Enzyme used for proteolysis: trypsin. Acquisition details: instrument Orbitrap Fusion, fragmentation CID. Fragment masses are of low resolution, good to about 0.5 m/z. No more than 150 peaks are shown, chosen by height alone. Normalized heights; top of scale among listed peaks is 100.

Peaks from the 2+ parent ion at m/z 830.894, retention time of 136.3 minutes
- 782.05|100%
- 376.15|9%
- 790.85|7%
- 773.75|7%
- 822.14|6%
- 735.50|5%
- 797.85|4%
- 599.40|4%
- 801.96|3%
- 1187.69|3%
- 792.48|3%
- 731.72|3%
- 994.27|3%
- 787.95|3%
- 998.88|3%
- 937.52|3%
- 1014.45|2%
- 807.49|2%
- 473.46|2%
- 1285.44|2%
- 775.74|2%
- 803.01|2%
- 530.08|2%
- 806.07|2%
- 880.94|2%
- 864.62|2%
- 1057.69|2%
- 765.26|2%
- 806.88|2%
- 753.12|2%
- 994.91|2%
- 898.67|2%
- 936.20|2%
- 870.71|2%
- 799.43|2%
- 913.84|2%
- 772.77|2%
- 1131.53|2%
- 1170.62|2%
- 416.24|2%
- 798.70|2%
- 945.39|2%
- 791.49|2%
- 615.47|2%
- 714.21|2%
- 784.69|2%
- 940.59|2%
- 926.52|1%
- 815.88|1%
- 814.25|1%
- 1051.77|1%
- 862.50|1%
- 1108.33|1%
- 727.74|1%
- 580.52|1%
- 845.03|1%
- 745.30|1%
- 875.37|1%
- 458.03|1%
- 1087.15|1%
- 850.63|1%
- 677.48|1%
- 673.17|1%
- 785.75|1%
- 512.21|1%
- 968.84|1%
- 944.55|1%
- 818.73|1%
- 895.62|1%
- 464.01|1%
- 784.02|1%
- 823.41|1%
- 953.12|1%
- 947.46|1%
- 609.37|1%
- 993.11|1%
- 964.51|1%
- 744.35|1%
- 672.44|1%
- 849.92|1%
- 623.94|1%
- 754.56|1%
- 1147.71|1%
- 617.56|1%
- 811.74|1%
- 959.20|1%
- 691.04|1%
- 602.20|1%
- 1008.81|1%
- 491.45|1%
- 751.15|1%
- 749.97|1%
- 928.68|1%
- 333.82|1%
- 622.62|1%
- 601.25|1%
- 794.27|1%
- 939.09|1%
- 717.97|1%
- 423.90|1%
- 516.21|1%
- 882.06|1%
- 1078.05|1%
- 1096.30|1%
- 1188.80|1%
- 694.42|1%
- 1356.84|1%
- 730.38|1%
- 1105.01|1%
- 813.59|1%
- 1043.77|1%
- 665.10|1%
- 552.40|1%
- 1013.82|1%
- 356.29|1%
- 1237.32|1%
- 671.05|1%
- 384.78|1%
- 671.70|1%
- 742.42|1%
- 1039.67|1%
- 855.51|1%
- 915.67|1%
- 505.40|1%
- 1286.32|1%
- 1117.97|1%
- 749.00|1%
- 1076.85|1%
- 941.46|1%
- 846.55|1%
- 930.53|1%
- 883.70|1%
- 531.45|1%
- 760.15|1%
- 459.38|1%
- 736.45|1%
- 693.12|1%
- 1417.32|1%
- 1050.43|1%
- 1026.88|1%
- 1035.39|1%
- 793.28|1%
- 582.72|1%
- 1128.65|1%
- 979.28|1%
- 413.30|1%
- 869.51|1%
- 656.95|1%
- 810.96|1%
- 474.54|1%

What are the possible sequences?
1) (tmt)-WNS(ph)NDLMDK(tmt), near certain

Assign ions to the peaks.
782.05: p-H3PO4(2+); 376.15: y1; 735.50: y4; 599.40: b3-H3PO4; 1187.69: b8-H3PO4; 1285.44: b8; 530.08: b2; 1188.80: b8-H3PO4+i; 1286.32: b8+i; 736.45: y4+i